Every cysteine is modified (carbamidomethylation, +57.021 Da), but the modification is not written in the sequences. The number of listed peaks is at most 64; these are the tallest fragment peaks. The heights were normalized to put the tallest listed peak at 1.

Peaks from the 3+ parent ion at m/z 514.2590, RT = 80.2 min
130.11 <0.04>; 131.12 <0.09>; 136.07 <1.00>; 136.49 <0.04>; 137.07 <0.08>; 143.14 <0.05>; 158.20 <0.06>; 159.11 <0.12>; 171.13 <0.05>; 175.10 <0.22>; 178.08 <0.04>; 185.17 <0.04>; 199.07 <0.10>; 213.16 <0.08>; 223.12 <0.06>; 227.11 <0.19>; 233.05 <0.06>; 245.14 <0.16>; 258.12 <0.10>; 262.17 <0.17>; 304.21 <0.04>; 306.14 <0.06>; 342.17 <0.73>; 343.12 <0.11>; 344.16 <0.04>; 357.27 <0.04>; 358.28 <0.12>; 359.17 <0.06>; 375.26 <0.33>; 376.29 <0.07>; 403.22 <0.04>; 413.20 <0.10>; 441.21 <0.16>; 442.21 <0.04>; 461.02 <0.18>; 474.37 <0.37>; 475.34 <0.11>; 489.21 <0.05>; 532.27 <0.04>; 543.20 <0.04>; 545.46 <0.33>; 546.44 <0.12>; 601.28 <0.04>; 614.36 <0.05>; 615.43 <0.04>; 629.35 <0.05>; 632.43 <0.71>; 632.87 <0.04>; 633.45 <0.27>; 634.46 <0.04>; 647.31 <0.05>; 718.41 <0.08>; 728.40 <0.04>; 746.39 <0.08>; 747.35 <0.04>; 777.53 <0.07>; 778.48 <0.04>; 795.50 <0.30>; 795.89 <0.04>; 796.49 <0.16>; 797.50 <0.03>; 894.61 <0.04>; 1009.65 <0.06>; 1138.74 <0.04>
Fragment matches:
mz,ion
175.10,y1+ +R
262.17,y2+ +S
375.26,y3+ +L
474.37,y4+ +V
545.46,y5+ +A
632.43,y6+ +S
795.50,y7+ +Y
894.61,y8+ +V
1009.65,y9+ +D
1138.74,y10+ +E
159.11,b2+ +TG
306.14,b3+ +F
403.22,b4+ +P
532.27,b5+ +E
647.31,b6+ +D
746.39,b7+ +V
158.20,y1-NH3+
245.14,y2-NH3+
357.27,y3-H2O+
358.28,y3-NH3+
614.36,y6-H2O+
629.35,b6-H2O+
728.40,b7-H2O+
131.12,a2+
136.07,Imm-Y
376.29,y3+ M+1
475.34,y4+ M+1
546.44,y5+ M+1
747.35,b7+ M+1
Best match: TGFPEDVYSAVLSR (very high)
Modified residues: none
Calculated monoisotopic mass: 1539.7569 Da
Intensity explained: 60%
Measured neutral mass: 1539.755 Da
Residues whose order the peaks leave open: T1-G2

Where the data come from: For digestion, trypsin was used. Fragmented using HCD. MS2 resolution: low (0.5 m/z tolerance).